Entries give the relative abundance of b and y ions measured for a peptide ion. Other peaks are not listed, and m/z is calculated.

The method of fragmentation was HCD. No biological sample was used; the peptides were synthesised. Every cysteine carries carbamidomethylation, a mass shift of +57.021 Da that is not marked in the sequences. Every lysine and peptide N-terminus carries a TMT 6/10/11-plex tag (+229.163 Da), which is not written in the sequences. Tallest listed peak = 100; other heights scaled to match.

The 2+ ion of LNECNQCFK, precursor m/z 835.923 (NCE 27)
mz: 343.25 | RelativeIntensity: 100 | annotation: b(1)+; mz: 376.28 | RelativeIntensity: 80 | annotation: y(1)+; mz: 457.30 | RelativeIntensity: 30 | annotation: b(2)+;
mz: 523.34 | RelativeIntensity: 40 | annotation: y(2)+; mz: 586.34 | RelativeIntensity: 60 | annotation: b(3)+; mz: 683.37 | RelativeIntensity: 40 | annotation: y(3)+;
mz: 746.37 | RelativeIntensity: 30 | annotation: b(4)+; mz: 811.43 | RelativeIntensity: 30 | annotation: y(4)+; mz: 860.41 | RelativeIntensity: 30 | annotation: b(5)+;
mz: 925.48 | RelativeIntensity: 30 | annotation: y(5)+; mz: 988.47 | RelativeIntensity: 40 | annotation: b(6)+; mz: 1085.51 | RelativeIntensity: 50 | annotation: y(6)+;
mz: 1148.50 | RelativeIntensity: 30 | annotation: b(7)+; mz: 1214.55 | RelativeIntensity: 30 | annotation: y(7)+; mz: 1295.57 | RelativeIntensity: 30 | annotation: b(8)+;
mz: 1328.59 | RelativeIntensity: 60 | annotation: y(8)+

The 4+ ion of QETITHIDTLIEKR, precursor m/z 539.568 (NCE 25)
mz: 175.12 | RelativeIntensity: 10 | annotation: y(1)+; mz: 266.69 | RelativeIntensity: 68 | annotation: y(2)++; mz: 358.23 | RelativeIntensity: 5 | annotation: b(1)+;
mz: 444.30 | RelativeIntensity: 3 | annotation: y(5)++; mz: 451.94 | RelativeIntensity: 58 | annotation: y(9)+++; mz: 470.26 | RelativeIntensity: 53 | annotation: b(6)++;
mz: 485.62 | RelativeIntensity: 43 | annotation: y(10)+++; mz: 487.27 | RelativeIntensity: 16 | annotation: b(2)+; mz: 494.82 | RelativeIntensity: 27 | annotation: y(6)++;
mz: 526.80 | RelativeIntensity: 26 | annotation: b(7)++; mz: 552.33 | RelativeIntensity: 92 | annotation: y(7)++; mz: 557.00 | RelativeIntensity: 20 | annotation: y(12)+++;
mz: 584.31 | RelativeIntensity: 13 | annotation: b(8)++; mz: 588.32 | RelativeIntensity: 31 | annotation: b(3)+; mz: 608.88 | RelativeIntensity: 100 | annotation: y(8)++;
mz: 634.84 | RelativeIntensity: 8 | annotation: b(9)++; mz: 661.05 | RelativeIntensity: 5 | annotation: b(13)+++; mz: 677.41 | RelativeIntensity: 65 | annotation: y(9)++;
mz: 691.38 | RelativeIntensity: 10 | annotation: b(10)++; mz: 701.40 | RelativeIntensity: 30 | annotation: b(4)+; mz: 727.93 | RelativeIntensity: 48 | annotation: y(10)++;
mz: 747.92 | RelativeIntensity: 4 | annotation: b(11)++; mz: 802.45 | RelativeIntensity: 39 | annotation: b(5)+; mz: 812.44 | RelativeIntensity: 27 | annotation: b(12)++

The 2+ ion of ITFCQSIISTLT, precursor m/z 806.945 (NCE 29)
mz: 233.15 | RelativeIntensity: 14 | annotation: y(2)+; mz: 343.25 | RelativeIntensity: 7 | annotation: b(1)+; mz: 421.23 | RelativeIntensity: 7 | annotation: y(4)+;
mz: 444.30 | RelativeIntensity: 7 | annotation: b(2)+; mz: 591.37 | RelativeIntensity: 18 | annotation: b(3)+; mz: 751.40 | RelativeIntensity: 11 | annotation: b(4)+;
mz: 879.46 | RelativeIntensity: 20 | annotation: b(5)+; mz: 966.49 | RelativeIntensity: 57 | annotation: b(6)+; mz: 1079.58 | RelativeIntensity: 100 | annotation: b(7)+;
mz: 1192.66 | RelativeIntensity: 48 | annotation: b(8)+; mz: 1279.69 | RelativeIntensity: 16 | annotation: b(9)+